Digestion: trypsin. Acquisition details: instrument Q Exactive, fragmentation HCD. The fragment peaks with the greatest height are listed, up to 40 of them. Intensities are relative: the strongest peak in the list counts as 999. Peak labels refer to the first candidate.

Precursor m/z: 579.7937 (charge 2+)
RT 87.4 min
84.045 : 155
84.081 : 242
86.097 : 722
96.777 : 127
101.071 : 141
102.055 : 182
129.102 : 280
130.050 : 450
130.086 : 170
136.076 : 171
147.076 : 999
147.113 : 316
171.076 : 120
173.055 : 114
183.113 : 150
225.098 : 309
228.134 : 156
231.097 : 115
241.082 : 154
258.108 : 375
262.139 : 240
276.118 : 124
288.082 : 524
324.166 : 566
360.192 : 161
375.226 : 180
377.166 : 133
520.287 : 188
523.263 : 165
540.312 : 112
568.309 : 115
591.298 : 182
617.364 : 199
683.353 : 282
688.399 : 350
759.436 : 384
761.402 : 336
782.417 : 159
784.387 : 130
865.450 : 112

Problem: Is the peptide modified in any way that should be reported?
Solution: Modifications to report: none.

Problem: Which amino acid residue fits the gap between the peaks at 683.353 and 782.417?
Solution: The interval measures 99.064 and matches valine (V), residue mass 99.068.

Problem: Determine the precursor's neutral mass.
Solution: 1157.573 Da, from (m/z − 1.00728) × 2.

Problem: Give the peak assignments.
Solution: 147.076 [y1]; 324.166 [b3]; 130.050 [y1-NH3]; 258.108 [y2-H2O]; 225.098 [b2]; 683.353 [b6]; 520.287 [b5]; 102.055 [immonium E]; 136.076 [immonium Y]; 360.192 [int. PVY]; 782.417 [b7]; 84.045 [immonium E-H2O]; 101.071 [immonium Q]; 377.166 [y3]; 276.118 [y2]; 865.450 [b8-H2O]

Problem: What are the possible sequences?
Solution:
- SHVPVYVTEQ	99%

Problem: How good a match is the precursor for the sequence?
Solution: Since the calculated m/z is 579.7931, the error works out to +1.0 ppm.